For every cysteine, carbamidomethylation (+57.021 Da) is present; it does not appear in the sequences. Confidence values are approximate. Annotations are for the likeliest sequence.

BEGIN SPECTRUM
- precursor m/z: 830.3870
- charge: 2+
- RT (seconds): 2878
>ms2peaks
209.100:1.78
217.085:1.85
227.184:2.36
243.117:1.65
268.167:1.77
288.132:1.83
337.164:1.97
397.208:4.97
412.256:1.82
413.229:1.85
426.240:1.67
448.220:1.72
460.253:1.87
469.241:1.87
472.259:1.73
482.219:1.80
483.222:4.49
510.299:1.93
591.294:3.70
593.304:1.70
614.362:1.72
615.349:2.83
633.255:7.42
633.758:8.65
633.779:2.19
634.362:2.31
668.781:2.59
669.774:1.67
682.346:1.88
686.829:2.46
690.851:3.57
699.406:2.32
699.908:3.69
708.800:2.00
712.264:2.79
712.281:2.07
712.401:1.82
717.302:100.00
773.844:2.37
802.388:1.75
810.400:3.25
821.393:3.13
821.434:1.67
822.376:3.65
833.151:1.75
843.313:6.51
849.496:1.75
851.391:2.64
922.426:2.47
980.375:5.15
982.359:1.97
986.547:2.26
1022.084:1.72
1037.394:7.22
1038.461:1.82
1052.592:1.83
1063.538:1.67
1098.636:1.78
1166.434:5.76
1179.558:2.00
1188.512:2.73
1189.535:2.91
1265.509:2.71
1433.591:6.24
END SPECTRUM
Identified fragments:
  482.22 y3
  712.26 y5
  843.31 y6
  980.38 y7
  1037.39 y8
  1166.43 y9
  1265.51 y10
  633.26 y10 2+
  668.78 y11 2+
  1433.59 y12
  717.30 y12 2+
  773.84 y13 2+
  1063.54 b10
  708.80 y12-NH3 2+
  821.39 parent-H2O 2+
  268.17 internal PAV
  397.21 internal PAVE
  591.29 internal PAVEGH
  633.76 y10 2+ M+1
Proposed sequence: IIPAVEGHMDDCFR, confident
Elemental formula: C71H110N20O22S2 | Monoisotopic mass: 1658.7545 Da | Precursor error: +3.0 ppm | Intensity explained: 64% | Residues the ladder does not order: C12-R14
Apparently also in the isolation window: GVMAIEHADFEGVER, charge 2, m/z 830.40; its peaks: y4 460.25, b5 472.26, y7 851.39, y8 922.43

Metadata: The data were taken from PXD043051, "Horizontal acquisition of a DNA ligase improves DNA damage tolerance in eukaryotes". The material is from Adineta vaga. Experimental condition: material: whole animal soluble protein extract. The protease here was trypsin. What were the spectra measured on? timsTOF Pro.